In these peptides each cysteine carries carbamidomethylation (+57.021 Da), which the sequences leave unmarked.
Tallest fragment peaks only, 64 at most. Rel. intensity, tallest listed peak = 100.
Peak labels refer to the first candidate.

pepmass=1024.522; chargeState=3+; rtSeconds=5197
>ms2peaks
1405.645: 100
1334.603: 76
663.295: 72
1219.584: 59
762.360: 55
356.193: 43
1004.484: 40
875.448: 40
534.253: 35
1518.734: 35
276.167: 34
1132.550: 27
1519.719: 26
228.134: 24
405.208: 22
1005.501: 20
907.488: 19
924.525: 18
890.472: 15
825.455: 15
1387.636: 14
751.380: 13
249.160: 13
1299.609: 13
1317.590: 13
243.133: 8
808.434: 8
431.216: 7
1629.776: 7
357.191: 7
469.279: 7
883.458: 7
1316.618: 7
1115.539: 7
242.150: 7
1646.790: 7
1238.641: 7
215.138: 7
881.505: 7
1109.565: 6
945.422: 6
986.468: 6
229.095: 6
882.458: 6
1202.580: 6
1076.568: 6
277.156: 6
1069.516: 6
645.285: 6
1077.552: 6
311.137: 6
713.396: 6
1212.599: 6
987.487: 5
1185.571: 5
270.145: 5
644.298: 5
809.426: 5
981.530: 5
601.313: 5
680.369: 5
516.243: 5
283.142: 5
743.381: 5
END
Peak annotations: 276.17 = y_2 +TR, 405.21 = y_3 +E, 534.25 = y_4 +E, 663.30 = y_5 +E, 762.36 = y_6 +V, 875.45 = y_7 +L, 1004.48 = y_8 +E, 1132.55 = y_9 +Q, 1219.58 = y_10 +S, 1334.60 = y_11 +D, 1405.65 = y_12 +A, 1518.73 = y_13 +L, 1646.79 = y_14 +Q, 228.13 = b_2 +NI, 356.19 = b_3 +Q, 469.28 = b_4 +L, 825.46 = b_7 +GQK(carb), 924.53 = b_8 +V, 713.40 = b_13²⁺, 516.24 = y_4-H2O, 645.29 = y_5-H2O, 986.47 = y_8-H2O, 1317.59 = y_11-NH3, 1387.64 = y_12-H2O, 1629.78 = y_14-NH3, 808.43 = b_7-NH3, 907.49 = b_8-NH3, 215.14 = TL internal, 242.15 = IQ internal, 243.13 = LE internal, 357.19 = GQK(carb) internal, 431.22 = STLE internal
First choice: NIQLGQK(carb)VSTLEAQLADSQELVEEETR
Certainty: 90%
PTMs: carbamylation on K7
Calculated mass: 3070.5419 Da
Share of listed intensity explained: 77%
Source protein: Myosin motor domain-containing protein (DPMN_026642, A0A9D4RDQ0)
Location: 1196-1222
Observed mass: 3070.544 Da

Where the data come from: Organism: Dreissena polymorpha. The proteins had been digested by trypsin. Spectrometer: Q Exactive.